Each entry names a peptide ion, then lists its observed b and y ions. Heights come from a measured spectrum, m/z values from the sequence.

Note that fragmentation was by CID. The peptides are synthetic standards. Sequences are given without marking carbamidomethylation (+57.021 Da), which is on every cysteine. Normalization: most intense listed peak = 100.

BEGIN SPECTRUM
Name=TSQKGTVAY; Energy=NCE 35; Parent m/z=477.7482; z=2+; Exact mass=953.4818
182.0812 / 68 = y1
189.0870 / 11 = b2
253.1183 / 44 = y2
317.1456 / 2 = b3
319.6790 / 3 = y6^2
352.1867 / 6 = y3
383.7083 / 11 = y7^2
387.2112 / 20 = b8^2
427.2243 / 6 = y8^2
445.2405 / 10 = b4
453.2344 / 2 = y4
502.2620 / 2 = b5
510.2558 / 4 = y5
603.3097 / 9 = b6
638.3508 / 12 = y6
702.3781 / 62 = b7
766.4094 / 26 = y7
773.4152 / 100 = b8
853.4414 / 2 = y8
END SPECTRUM

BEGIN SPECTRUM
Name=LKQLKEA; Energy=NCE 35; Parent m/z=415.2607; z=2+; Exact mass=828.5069
219.0975 / 6 = y2
242.1863 / 57 = b2
294.6712 / 1 = y5^2
306.2156 / 4 = b5^2
347.1925 / 21 = y3
358.7187 / 33 = y6^2
370.2449 / 100 = b3
460.2766 / 25 = y4
483.3289 / 17 = b4
588.3351 / 99 = y5
611.4239 / 25 = b5
716.4301 / 7 = y6
740.4665 / 6 = b6
END SPECTRUM

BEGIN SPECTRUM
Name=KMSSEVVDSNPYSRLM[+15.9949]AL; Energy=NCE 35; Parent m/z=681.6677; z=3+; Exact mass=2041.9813
203.1390 / 4 = y2
331.6625 / 2 = b6^2
350.1744 / 7 = y3
381.1967 / 2 = b7^2
438.7102 / 2 = b8^2
463.2585 / 6 = y4
482.2262 / 3 = b9^2
483.7575 / 32 = y8^2
539.2477 / 8 = b10^2
540.7789 / 6 = y9^2
563.2494 / 3 = b5
584.2950 / 7 = y10^2
587.7740 / 5 = b11^2
619.3596 / 9 = y5
641.8085 / 5 = y11^2
662.3178 / 12 = b6
669.3057 / 18 = b12^2
691.3427 / 2 = y12^2
706.3916 / 11 = y6
712.8218 / 2 = b13^2
740.8768 / 1 = y13^2
761.3862 / 8 = b7
790.8723 / 15 = b14^2
805.3981 / 2 = y14^2
847.4143 / 37 = b15^2
848.9142 / 7 = y15^2
869.4550 / 5 = y7
876.4131 / 10 = b8
892.4302 / 5 = y16^2
920.9320 / 100 = b16^2
956.4506 / 39 = b17^2
957.9504 / 15 = y17^2
963.4452 / 6 = b9
966.5077 / 23 = y8
1077.4882 / 15 = b10
1080.5507 / 1 = y9
END SPECTRUM

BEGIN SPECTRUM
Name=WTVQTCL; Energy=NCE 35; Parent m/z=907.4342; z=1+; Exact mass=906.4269
288.1343 / 12 = b2
292.1326 / 11 = y2
387.2027 / 4 = b3
393.1802 / 34 = y3
515.2612 / 69 = b4
521.2388 / 63 = y4
616.3090 / 73 = b5
620.3073 / 61 = y5
721.3549 / 3 = y6
776.3396 / 100 = b6
END SPECTRUM

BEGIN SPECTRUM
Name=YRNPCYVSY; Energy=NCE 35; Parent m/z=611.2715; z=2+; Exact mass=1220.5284
182.0812 / 11 = y1
269.1132 / 59 = y2
320.1717 / 5 = b2
346.1527 / 3 = b5^2
368.1816 / 6 = y3
427.6843 / 3 = b6^2
434.2146 / 10 = b3
477.2185 / 24 = b7^2
520.7346 / 100 = b8^2
529.7398 / 11 = y8^2
531.2674 / 7 = b4
691.2756 / 20 = y5
788.3284 / 7 = y6
854.3614 / 17 = b6
902.3713 / 6 = y7
953.4298 / 90 = b7
1040.4618 / 19 = b8
1058.4724 / 1 = y8
END SPECTRUM

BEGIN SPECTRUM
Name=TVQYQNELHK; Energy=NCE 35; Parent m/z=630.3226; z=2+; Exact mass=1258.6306
201.1234 / 9 = b2
284.1717 / 8 = y2
329.1819 / 14 = b3
397.2558 / 6 = y3
466.2352 / 2 = y7^2
492.2453 / 6 = b4
526.2984 / 8 = y4
530.2645 / 100 = y8^2
579.7988 / 11 = y9^2
620.3038 / 2 = b5
640.3413 / 17 = y5
734.3468 / 2 = b6
768.3999 / 28 = y6
863.3893 / 5 = b7
931.4632 / 74 = y7
976.4734 / 3 = b8
1059.5217 / 38 = y8
1113.5323 / 20 = b9
END SPECTRUM

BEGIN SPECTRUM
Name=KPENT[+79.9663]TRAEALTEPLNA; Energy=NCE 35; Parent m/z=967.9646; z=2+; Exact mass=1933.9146
317.1819 / 4 = y3
355.1976 / 6 = b3
414.2347 / 100 = y4
469.2405 / 4 = b4
489.7238 / 3 = b8^2
543.2773 / 18 = y5
554.2452 / 6 = b9^2
589.7637 / 4 = b10^2
592.8171 / 2 = y11^2
643.3409 / 5 = y12^2
644.3250 / 16 = y6
646.3057 / 11 = b11^2
650.2545 / 5 = b5
696.8296 / 5 = b12^2
733.8480 / 7 = y13^2
751.3022 / 8 = b6
757.4091 / 22 = y7
761.3509 / 25 = b13^2
809.8773 / 14 = b14^2
828.4462 / 26 = y8
855.3907 / 10 = y15^2
866.4193 / 29 = b15^2
903.9171 / 11 = y16^2
907.4033 / 14 = b7
923.4407 / 49 = b16^2
957.4888 / 3 = y9
978.4404 / 6 = b8
1028.5259 / 5 = y10
1107.4830 / 28 = b9
1178.5201 / 32 = b10
1184.6270 / 25 = y11
1285.6747 / 3 = y12
1291.6042 / 47 = b11
1392.6519 / 11 = b12
1466.6887 / 7 = y13
1521.6945 / 85 = b13
1580.7316 / 18 = y14
1709.7742 / 16 = y15
END SPECTRUM

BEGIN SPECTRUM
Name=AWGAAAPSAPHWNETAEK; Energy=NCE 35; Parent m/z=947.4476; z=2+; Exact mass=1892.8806
315.1452 / 1 = b3
448.2402 / 2 = y4
457.2194 / 5 = b5
528.2565 / 11 = b6
683.8229 / 13 = y12^2
691.3257 / 3 = y6
712.3413 / 2 = b8
719.3415 / 8 = y13^2
754.8600 / 8 = y14^2
783.3784 / 12 = b9
790.3786 / 4 = y15^2
809.8735 / 1 = b16^2
818.8893 / 11 = y16^2
874.3948 / 3 = b17^2
877.4050 / 6 = y7
911.9290 / 2 = y17^2
1014.4639 / 2 = y8
1017.4901 / 4 = b11
1111.5167 / 36 = y9
1182.5538 / 5 = y10
1203.5695 / 4 = b12
1269.5858 / 4 = y11
1317.6123 / 2 = b13
1366.6385 / 100 = y12
1437.6757 / 15 = y13
1446.6549 / 3 = b14
1508.7129 / 4 = y14
1547.7026 / 1 = b15
1618.7397 / 2 = b16
1636.7714 / 2 = y16
1747.7823 / 1 = b17
END SPECTRUM

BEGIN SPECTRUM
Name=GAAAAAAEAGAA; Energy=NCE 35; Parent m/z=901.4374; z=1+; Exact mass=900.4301
271.1401 / 1 = b4
342.1772 / 2 = b5
413.2143 / 4 = b6
484.2514 / 5 = b7
489.2303 / 3 = y6
560.2675 / 3 = y7
613.2940 / 8 = b8
684.3311 / 15 = b9
741.3526 / 5 = b10
812.3897 / 100 = b11
END SPECTRUM

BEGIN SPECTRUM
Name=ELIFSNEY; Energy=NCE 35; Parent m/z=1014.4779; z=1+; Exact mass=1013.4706
356.2180 / 7 = b3
425.1667 / 7 = y3
503.2864 / 11 = b4
512.1987 / 12 = y4
590.3184 / 12 = b5
659.2672 / 57 = y5
704.3614 / 14 = b6
772.3512 / 25 = y6
833.4039 / 100 = b7
END SPECTRUM

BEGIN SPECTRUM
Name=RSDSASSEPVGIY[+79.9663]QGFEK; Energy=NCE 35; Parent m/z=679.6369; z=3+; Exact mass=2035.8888
276.1554 / 3 = y2
359.1674 / 2 = b3
410.6752 / 3 = b8^2
423.2238 / 4 = y3
426.1704 / 2 = y6^2
446.1994 / 2 = b4
459.2016 / 17 = b9^2
480.2453 / 7 = y4
482.7124 / 12 = y7^2
508.7358 / 21 = b10^2
511.2231 / 93 = y8^2
517.2365 / 5 = b5
537.2465 / 16 = b11^2
560.7574 / 2 = y9^2
593.7886 / 39 = b12^2
604.2686 / 7 = b6
608.3038 / 14 = y5
609.2838 / 100 = y10^2
691.3005 / 5 = b7
715.3034 / 11 = b13^2
717.3210 / 3 = y12^2
760.8371 / 2 = y13^2
779.3327 / 6 = b14^2
807.8434 / 5 = b15^2
820.3431 / 76 = b8
839.8716 / 1 = y15^2
851.3335 / 36 = y6
881.3776 / 9 = b16^2
917.3959 / 1 = b9
945.8989 / 11 = b17^2
964.4176 / 7 = y7
1016.4644 / 34 = b10
1021.4390 / 29 = y8
1073.4858 / 7 = b11
1120.5074 / 2 = y9
1186.5698 / 1 = b12
1217.5602 / 4 = y10
END SPECTRUM

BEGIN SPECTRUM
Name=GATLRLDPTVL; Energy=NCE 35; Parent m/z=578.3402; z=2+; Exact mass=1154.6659
231.1703 / 3 = y2
412.7349 / 1 = b8^2
429.2708 / 14 = y4
463.2587 / 3 = b9^2
463.7871 / 2 = y8^2
499.2987 / 10 = b5
512.7929 / 100 = b10^2
514.3110 / 5 = y9^2
544.2977 / 2 = y5
549.8295 / 4 = y10^2
612.3828 / 3 = b6
657.3818 / 1 = y6
727.4097 / 23 = b7
824.4625 / 1 = b8
925.5101 / 8 = b9
926.5670 / 4 = y8
1024.5786 / 3 = b10
END SPECTRUM

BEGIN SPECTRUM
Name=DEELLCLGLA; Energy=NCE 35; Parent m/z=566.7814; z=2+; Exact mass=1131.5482
203.1390 / 1 = y2
245.0768 / 2 = b2
260.1605 / 2 = y3
373.2445 / 12 = y4
374.1194 / 6 = b3
487.2035 / 17 = b4
533.2752 / 100 = y5
600.2875 / 96 = b5
646.3593 / 14 = y6
759.4433 / 3 = y7
760.3182 / 18 = b6
873.4022 / 8 = b7
930.4237 / 10 = b8
1043.5078 / 4 = b9
END SPECTRUM

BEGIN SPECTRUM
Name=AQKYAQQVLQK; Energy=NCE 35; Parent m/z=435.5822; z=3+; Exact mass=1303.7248
147.1128 / 5 = y1
200.1030 / 17 = b2
244.1656 / 3 = y4^2
275.1714 / 4 = y2
281.6528 / 2 = b5^2
308.1949 / 3 = y5^2
328.1979 / 6 = b3
345.6821 / 13 = b6^2
372.2242 / 5 = y6^2
388.2554 / 29 = y3
407.7427 / 7 = y7^2
409.7114 / 14 = b7^2
459.2456 / 9 = b8^2
487.3239 / 28 = y4
489.2744 / 6 = y8^2
491.2613 / 4 = b4
515.7877 / 5 = b9^2
553.3218 / 100 = y9^2
562.2984 / 7 = b5
579.8170 / 4 = b10^2
615.3824 / 25 = y5
617.3511 / 24 = y10^2
690.3569 / 5 = b6
743.4410 / 2 = y6
818.4155 / 3 = b7
977.5414 / 1 = y8
END SPECTRUM